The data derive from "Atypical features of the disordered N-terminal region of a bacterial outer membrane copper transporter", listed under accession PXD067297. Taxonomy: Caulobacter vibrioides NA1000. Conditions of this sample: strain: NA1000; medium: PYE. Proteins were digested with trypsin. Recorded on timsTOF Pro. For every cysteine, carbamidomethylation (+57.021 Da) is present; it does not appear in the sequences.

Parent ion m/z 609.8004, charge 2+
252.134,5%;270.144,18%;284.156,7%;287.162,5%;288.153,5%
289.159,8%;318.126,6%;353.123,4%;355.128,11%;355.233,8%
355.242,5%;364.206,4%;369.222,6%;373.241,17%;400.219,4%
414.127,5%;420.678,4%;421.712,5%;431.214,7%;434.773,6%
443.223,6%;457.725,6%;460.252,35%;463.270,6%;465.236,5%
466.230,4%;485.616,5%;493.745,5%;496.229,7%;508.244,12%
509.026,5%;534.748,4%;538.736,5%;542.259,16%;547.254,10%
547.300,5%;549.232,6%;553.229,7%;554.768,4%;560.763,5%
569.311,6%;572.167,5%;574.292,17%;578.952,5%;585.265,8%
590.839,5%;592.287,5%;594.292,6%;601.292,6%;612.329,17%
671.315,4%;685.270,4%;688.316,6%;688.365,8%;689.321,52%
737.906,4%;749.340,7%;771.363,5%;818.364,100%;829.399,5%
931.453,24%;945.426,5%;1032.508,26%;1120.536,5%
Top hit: VSTLQ(deam)DNPSTR, 0.99
Modified residues: deamidation on Q5
Elemental formula: C49H83N15O21
Theoretical neutral mass: 1217.5888 Da
Precursor mass error: -2.1 ppm
Share of listed intensity explained: 50%
Cleavages seen: 6 of 10
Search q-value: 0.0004
Source protein: Large ribosomal subunit protein uL30 (rpmD, B8H4F2)
Residues: 37-47
Annotated peaks: 270.14 b3-H2O, 288.15 b3, 431.21 int(STLQ(deam)), 443.22 y4-NH3, 460.25 y4, 466.23 y8 2+, 508.24 y9-NH3 2+, 574.29 y5, 601.29 precursor-NH3 2+, 671.32 y6-H2O, 689.32 y6, 818.36 y7, 931.45 y8, 1032.51 y9